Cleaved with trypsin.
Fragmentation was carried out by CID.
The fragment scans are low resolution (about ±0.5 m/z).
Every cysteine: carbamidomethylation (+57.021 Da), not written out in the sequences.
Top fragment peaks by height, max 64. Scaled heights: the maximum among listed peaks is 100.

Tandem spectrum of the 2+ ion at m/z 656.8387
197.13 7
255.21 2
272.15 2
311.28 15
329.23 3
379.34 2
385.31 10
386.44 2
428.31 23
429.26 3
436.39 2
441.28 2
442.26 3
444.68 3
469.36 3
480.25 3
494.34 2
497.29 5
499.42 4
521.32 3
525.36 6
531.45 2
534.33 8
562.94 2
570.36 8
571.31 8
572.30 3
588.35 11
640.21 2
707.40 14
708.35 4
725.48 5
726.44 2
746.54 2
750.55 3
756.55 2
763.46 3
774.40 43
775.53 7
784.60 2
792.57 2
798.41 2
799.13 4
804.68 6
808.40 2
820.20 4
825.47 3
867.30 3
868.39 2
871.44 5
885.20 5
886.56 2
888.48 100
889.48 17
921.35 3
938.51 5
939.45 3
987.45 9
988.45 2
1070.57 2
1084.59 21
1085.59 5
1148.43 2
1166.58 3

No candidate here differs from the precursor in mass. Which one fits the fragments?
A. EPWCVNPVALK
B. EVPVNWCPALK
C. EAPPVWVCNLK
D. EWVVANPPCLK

Option B. The b and y ions that match come to 1 for A, 11 for B, 4 for C and 3 for D.

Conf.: 99%
Marked peaks: 428.31 (y4), 588.35 (y5), 774.40 (y6), 888.48 (y7), 987.45 (y8), 494.34 (y8^2), 1084.59 (y9), 725.48 (b6), 570.36 (y5-H2O), 571.31 (y5-NH3), 871.44 (y7-NH3), 521.32 (b5-H2O), 707.40 (b6-H2O), 429.26 (y4 M+1), 572.30 (y5-NH3 M+1), 726.44 (b6 M+1), 775.53 (y6 M+1), 889.48 (y7 M+1), 988.45 (y8 M+1), 1085.59 (y9 M+1)